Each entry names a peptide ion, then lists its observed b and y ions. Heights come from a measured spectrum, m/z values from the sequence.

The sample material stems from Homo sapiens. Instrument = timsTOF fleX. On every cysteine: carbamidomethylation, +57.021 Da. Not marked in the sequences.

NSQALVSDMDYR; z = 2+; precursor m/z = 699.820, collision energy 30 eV
	330.14: 54 "b3"
	338.18: 30 "y2"
	401.18: 33 "b4"
	453.21: 24 "y3"
	514.26: 46 "b5"
	584.25: 12 "y4"
	613.33: 29 "b6"
	699.28: 16 "y5"
	700.36: 16 "b7"
	786.31: 100 "y6"
	885.38: 30 "y7"
	946.43: 14 "b9"
	998.46: 33 "y8"
	1069.50: 30 "y9"
	1197.56: 12 "y10"

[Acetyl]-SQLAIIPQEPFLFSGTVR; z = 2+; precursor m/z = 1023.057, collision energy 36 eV
	519.29: 41 "y5"
	555.31: 58 "b5"
	765.45: 36 "b7"
	893.51: 32 "b8"
	1022.55: 64 "b9"
	1023.56: 100 "y9"

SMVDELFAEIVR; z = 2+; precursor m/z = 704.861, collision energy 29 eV
	387.27: 100 "y3"
	433.18: 57 "b4"
	516.31: 98 "y4"
	562.22: 32 "b5"
	587.35: 52 "y5"
	675.30: 17 "b6"
	734.42: 52 "y6"
	822.37: 22 "b7"
	847.50: 66 "y7"
	976.55: 45 "y8"
	1091.57: 56 "y9"
	1190.64: 42 "y10"

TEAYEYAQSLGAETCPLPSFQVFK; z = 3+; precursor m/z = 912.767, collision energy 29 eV
	531.80: 59 "y9^2"
	594.24: 79 "b5"
	611.82: 100 "y10^2"
	726.86: 40 "y12^2"
	790.89: 73 "y14^2"
	828.34: 30 "b7"
	852.46: 40 "y7"
	890.95: 80 "y16^2"
	956.40: 47 "b8"
	1062.60: 22 "y9"
	1072.03: 58 "y19^2"

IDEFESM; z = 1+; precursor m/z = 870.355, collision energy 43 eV
	229.12: 28 "b2"
	237.09: 24 "y2"
	358.16: 100 "b3"
	366.13: 55 "y3"
	505.23: 28 "b4"
	513.20: 51 "y4"
	634.27: 93 "b5"
	642.24: 30 "y5"
	721.30: 30 "b6"
	757.27: 60 "y6"

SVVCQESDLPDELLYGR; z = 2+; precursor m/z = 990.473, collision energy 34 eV
	232.14: 60 "y2"
	395.20: 41 "y3"
	508.29: 61 "y4"
	574.27: 47 "b5"
	621.37: 58 "y5"
	703.31: 100 "b6"
	750.41: 38 "y6"
	905.37: 46 "b8"
	962.49: 52 "y8"
	1018.45: 57 "b9"
	1075.58: 42 "y9"
	1190.61: 8 "y10"
	1277.64: 30 "y11"
	1534.74: 8 "y13"

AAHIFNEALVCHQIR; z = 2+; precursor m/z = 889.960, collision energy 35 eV
	280.14: 47 "b3"
	393.22: 34 "b4"
	416.26: 23 "y3"
	540.29: 100 "b5"
	553.32: 50 "y4"
	713.35: 39 "y5"
	783.38: 45 "b7"
	854.42: 33 "b8"
	925.50: 68 "y7"
	996.54: 45 "y8"
	1125.58: 47 "y9"